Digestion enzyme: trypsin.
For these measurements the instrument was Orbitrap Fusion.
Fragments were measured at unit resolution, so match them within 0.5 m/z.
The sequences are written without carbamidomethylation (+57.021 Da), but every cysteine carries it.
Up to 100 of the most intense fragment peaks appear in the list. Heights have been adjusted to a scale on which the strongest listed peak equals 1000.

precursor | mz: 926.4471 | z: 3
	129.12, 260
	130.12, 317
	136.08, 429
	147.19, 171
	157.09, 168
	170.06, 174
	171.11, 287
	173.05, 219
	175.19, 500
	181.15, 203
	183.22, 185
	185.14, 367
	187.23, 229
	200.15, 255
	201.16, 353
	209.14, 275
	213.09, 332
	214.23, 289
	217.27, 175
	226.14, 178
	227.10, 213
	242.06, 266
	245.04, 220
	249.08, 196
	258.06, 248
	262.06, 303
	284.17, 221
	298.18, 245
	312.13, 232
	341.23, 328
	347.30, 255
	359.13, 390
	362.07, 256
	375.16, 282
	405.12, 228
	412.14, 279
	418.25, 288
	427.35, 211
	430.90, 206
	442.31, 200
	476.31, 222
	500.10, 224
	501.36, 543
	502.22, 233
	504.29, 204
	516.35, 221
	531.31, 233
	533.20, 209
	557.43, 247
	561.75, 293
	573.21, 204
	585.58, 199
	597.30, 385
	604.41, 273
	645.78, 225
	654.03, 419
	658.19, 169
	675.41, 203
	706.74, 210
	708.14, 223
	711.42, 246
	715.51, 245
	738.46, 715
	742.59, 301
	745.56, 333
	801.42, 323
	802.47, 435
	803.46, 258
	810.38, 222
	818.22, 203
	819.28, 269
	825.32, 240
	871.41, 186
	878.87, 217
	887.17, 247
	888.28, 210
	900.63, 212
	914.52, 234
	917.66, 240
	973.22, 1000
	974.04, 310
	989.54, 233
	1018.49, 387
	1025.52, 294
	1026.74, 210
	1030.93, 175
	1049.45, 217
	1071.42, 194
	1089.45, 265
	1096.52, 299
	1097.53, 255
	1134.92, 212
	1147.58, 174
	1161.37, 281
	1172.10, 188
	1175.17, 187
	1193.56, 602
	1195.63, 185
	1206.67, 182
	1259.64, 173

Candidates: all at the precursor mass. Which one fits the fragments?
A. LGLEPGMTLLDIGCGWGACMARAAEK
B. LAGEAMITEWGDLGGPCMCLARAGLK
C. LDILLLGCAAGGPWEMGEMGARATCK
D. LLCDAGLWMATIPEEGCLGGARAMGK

A - LGLEPGMTLLDIGCGWGACMARAAEK. How many b and y ions does each candidate match? 14 for A, 10 for B, 4 for C and 7 for D.

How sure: 0.99
Annotation: 129.12 -> y1-H2O, 147.19 -> y1, 171.11 -> b2, 284.17 -> b3, 347.30 -> y3, 418.25 -> y4, 819.28 -> y15(2+), 1025.52 -> b10, 1134.92 -> y21(2+)